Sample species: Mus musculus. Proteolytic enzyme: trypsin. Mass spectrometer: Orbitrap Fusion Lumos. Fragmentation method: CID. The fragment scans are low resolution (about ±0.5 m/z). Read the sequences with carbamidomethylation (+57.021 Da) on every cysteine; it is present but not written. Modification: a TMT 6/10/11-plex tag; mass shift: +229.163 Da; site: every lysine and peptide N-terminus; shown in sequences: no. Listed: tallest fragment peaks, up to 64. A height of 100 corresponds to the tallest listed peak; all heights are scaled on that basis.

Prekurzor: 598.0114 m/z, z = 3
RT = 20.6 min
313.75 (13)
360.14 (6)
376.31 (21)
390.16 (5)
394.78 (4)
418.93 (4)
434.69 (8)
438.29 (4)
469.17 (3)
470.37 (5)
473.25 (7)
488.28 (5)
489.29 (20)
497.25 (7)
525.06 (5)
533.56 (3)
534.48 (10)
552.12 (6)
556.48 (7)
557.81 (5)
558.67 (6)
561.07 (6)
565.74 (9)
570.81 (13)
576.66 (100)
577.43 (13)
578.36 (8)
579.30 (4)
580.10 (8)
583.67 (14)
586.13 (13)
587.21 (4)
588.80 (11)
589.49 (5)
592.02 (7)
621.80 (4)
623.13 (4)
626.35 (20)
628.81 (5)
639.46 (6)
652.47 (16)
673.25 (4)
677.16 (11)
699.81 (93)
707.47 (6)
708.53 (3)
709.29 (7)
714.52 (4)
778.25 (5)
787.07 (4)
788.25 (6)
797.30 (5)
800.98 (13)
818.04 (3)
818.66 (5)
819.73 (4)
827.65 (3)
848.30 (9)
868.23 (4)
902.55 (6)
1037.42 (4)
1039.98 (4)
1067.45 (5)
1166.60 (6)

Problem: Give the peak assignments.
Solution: y3++ (313.75); y1 (376.31); b6++ (434.69); b7++ (470.37); y2 (489.29); b8++ (534.48); y8++ (580.10); b9++ (583.67); y3 (626.35); b10++ (652.47); y4-H2O (707.47); b5 (797.30); b8 (1067.45); b9 (1166.60)

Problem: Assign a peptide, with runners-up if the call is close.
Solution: M[+15.9949]GVTYAAQVHLK (very high)